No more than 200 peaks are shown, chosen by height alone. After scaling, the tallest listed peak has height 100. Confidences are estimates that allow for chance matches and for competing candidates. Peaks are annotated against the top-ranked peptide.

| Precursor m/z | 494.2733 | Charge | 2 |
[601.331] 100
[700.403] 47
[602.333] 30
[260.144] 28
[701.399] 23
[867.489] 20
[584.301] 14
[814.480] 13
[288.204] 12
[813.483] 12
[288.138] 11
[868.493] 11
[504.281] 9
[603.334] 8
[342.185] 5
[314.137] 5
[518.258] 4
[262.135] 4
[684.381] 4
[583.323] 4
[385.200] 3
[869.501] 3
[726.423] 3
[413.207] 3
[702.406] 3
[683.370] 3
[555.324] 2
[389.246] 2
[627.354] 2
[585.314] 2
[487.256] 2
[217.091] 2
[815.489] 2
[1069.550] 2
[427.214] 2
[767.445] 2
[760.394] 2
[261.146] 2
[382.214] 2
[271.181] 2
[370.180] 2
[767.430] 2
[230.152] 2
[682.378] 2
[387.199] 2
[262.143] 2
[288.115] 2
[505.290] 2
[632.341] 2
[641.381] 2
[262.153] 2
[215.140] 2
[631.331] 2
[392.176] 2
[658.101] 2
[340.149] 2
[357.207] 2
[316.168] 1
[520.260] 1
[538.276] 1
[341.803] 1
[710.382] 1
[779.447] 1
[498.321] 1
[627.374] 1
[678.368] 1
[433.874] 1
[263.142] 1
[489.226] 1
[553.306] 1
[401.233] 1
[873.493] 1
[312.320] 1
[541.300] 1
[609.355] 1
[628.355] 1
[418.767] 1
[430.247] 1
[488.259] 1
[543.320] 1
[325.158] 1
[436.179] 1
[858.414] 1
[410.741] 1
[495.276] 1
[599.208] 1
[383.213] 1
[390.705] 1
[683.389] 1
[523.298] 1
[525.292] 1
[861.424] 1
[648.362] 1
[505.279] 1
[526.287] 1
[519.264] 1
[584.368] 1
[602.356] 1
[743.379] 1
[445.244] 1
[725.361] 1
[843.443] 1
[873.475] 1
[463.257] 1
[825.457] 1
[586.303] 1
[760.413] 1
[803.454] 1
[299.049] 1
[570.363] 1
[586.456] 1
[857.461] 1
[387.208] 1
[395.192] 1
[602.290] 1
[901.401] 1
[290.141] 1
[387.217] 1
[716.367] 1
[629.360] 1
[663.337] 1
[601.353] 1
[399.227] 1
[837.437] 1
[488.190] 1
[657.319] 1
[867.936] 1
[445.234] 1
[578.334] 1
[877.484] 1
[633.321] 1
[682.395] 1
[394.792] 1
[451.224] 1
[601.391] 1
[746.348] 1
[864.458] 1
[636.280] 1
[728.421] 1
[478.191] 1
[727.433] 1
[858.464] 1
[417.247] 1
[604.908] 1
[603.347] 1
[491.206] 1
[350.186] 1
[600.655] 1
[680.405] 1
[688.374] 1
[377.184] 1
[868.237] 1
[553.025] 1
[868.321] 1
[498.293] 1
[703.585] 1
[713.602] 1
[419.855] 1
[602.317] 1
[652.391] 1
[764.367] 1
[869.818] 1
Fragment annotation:
y2: 288.204
y3: 417.247
y4: 504.281
y5: 601.331
y6: 700.403
y7: 813.483
b2: 288.138
b3: 387.208
y2-NH3: 271.181
y4-NH3: 487.256
y5-H2O: 583.323
y5-NH3: 584.301
y6-H2O: 682.395
y6-NH3: 683.370
a2: 260.144
PSE internal: 314.137
VPSE internal: 413.207
a2 iso1: 261.146
y4-NH3 iso1: 488.259
y4 iso1: 505.290
Peptide call: C[+71.0371]LVPSEIR
Confidence: secure
Modifications: propionamide on C1
Molecular formula: C42H74N12O13S
Calculated mass: 986.5219 Da
Backbone bonds with an ion: 6 of 7
From protein: Septin-5 (SEPTIN5, Q99719)
Protein's organism: Homo sapiens
Measured neutral mass: 986.532 Da
Stretches of unproven order: I7-R8

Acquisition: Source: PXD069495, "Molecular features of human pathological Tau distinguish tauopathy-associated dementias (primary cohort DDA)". This sample is of Homo sapiens origin. Pathological Tau was isolated from post-mortem brains of people with different tauopathies (Alzheimer disease, familial AD, chronic traumatic encephalopathy, corticobasal degeneration, Pick's disease, progressive supranuclear palsy, dementia with Lewy bodies) and healthy controls to map disease-specific post-translational modifications. This subset holds data-dependent acquisition runs of sarkosyl-insoluble Tau fractions from Alzheimer disease and chronic traumatic encephalopathy cases. Sample details: material: cerebral cortex; clinical group: Alzheimer disease; extract: sarkosyl-insoluble fraction. The sample was digested using trypsin. Measured on timsTOF Pro.